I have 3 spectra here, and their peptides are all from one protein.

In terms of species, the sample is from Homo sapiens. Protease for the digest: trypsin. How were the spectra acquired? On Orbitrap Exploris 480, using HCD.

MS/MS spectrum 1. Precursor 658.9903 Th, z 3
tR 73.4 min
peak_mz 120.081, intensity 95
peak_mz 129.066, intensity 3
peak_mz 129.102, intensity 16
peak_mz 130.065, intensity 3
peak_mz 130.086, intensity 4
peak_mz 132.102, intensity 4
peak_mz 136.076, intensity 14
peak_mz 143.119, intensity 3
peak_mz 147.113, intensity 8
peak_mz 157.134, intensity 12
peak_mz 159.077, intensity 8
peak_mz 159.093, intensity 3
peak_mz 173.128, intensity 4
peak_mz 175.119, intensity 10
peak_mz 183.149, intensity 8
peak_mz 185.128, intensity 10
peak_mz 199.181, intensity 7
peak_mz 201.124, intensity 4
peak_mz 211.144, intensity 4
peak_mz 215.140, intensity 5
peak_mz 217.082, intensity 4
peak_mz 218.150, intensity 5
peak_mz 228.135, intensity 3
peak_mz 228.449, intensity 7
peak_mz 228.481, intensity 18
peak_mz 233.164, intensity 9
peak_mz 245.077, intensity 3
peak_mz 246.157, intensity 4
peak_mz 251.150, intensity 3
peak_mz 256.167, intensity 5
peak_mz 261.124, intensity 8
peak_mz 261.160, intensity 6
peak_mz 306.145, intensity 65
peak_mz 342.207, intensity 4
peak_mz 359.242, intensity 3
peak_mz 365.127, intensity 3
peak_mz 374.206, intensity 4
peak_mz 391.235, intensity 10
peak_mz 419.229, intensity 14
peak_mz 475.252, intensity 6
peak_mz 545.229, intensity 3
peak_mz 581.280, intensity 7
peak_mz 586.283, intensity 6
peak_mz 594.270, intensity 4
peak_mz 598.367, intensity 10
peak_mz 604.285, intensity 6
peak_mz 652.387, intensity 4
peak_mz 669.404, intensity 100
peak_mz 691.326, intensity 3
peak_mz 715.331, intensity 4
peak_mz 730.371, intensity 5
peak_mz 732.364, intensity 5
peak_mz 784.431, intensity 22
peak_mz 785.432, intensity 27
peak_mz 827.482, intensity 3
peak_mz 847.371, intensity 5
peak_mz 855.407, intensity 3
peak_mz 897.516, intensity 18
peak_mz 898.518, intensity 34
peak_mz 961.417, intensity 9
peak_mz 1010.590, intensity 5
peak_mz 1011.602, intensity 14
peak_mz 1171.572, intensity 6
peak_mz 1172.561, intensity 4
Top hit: ALALNCFAPINDQEGAEAK, probability 0.99
Marked peaks: 120.081 is F immonium, 129.102 is y1-H2O, 130.086 is y1-NH3, 147.113 is y1, 157.134 is a2, 185.128 is b2, 201.124 is y2-NH3, 218.150 is y2, 256.167 is b3, 365.127 is internal NCF, 475.252 is y5, 586.283 is y11²⁺, 604.285 is y6, 715.331 is y7-NH3, 732.364 is y7, 847.371 is y8, 961.417 is y9, 1171.572 is y11

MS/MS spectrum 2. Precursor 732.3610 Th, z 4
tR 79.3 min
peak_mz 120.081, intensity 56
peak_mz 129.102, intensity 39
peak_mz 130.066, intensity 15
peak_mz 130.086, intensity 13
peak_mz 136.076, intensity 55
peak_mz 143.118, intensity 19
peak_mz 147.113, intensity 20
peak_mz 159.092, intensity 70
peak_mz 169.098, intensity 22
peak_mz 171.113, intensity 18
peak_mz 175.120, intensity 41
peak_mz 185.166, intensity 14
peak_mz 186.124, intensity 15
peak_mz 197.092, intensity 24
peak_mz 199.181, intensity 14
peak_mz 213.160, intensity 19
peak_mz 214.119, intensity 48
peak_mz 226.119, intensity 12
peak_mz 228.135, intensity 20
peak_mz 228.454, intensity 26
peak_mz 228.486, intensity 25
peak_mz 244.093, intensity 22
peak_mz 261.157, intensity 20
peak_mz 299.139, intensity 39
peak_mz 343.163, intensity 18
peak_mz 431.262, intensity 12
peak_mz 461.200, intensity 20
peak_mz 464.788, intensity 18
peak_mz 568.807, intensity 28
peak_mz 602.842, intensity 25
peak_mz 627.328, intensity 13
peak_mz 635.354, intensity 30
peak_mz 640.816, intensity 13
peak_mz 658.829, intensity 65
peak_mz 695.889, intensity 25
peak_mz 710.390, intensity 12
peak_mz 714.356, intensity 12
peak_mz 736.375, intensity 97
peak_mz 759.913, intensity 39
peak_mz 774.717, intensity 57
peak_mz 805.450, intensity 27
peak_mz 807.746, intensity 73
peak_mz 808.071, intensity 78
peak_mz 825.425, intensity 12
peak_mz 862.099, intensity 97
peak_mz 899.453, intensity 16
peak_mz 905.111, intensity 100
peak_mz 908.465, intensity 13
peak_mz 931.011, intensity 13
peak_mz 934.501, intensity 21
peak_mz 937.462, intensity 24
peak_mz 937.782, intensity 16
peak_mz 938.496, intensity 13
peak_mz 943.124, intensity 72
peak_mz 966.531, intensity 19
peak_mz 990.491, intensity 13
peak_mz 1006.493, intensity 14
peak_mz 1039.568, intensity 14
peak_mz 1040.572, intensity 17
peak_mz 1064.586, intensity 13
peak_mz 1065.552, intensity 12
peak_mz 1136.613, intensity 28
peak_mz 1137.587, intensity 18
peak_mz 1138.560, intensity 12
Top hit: VNEYVDARDTNMGAWFEAQVVRVTR, probability 0.99
Marked peaks: 120.081 is F immonium, 136.076 is Y immonium, 159.092 is W immonium, 175.120 is y1, 186.124 is a2, 197.092 is b2-NH3, 214.119 is b2, 228.135 is internal QV, 244.093 is internal NE, 343.163 is b3, 464.788 is y8²⁺, 602.842 is y10²⁺, 695.889 is y11²⁺, 736.375 is y19³⁺, 759.913 is y13²⁺, 774.717 is y20³⁺, 807.746 is y21³⁺, 825.425 is y14²⁺, 862.099 is y22³⁺, 905.111 is y23³⁺, 943.124 is y24³⁺, 990.491 is y17²⁺, 1040.572 is y9-NH3

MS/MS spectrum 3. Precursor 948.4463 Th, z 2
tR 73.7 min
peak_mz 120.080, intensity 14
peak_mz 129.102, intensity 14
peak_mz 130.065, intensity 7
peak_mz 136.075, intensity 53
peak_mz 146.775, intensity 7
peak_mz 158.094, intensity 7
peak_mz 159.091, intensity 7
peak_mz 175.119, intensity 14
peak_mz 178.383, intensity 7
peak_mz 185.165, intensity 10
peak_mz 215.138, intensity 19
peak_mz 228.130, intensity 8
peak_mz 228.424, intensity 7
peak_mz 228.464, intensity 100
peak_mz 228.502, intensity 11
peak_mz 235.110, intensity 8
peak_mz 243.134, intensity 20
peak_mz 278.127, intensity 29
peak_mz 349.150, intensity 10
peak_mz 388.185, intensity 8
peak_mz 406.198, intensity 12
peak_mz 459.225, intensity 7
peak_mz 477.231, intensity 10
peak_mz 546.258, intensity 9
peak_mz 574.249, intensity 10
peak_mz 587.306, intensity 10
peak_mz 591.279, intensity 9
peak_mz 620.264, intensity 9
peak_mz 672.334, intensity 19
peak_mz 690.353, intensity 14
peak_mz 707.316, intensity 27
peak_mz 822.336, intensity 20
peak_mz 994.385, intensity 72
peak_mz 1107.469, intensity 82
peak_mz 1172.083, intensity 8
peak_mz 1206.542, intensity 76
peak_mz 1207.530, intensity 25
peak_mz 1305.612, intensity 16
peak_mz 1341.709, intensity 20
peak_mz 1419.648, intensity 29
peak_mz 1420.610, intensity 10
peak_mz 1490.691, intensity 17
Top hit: ELYANVVLGDDSLNDCR, probability 0.99
Marked peaks: 136.075 is Y immonium, 158.094 is y1-NH3, 175.119 is y1, 215.138 is a2, 235.110 is internal YA, 243.134 is b2, 278.127 is y2, 349.150 is internal YAN, 388.185 is b3-H2O, 406.198 is b3, 459.225 is b4-H2O, 477.231 is b4, 574.249 is b5-NH3, 591.279 is b5, 672.334 is b6-H2O, 690.353 is b6, 707.316 is y6, 822.336 is y7, 994.385 is y9, 1107.469 is y10, 1206.542 is y11, 1305.612 is y12, 1419.648 is y13, 1490.691 is y14

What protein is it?
E3 ubiquitin-protein ligase UHRF1 (UHRF1, Q96T88).

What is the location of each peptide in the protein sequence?
VNEYVDARDTNMGAWFEAQVVRVTR (137-161), ELYANVVLGDDSLNDCR (254-270), ALALNCFAPINDQEGAEAK (507-525).

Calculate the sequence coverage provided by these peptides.
Out of 793 residues, 61; that is 8%.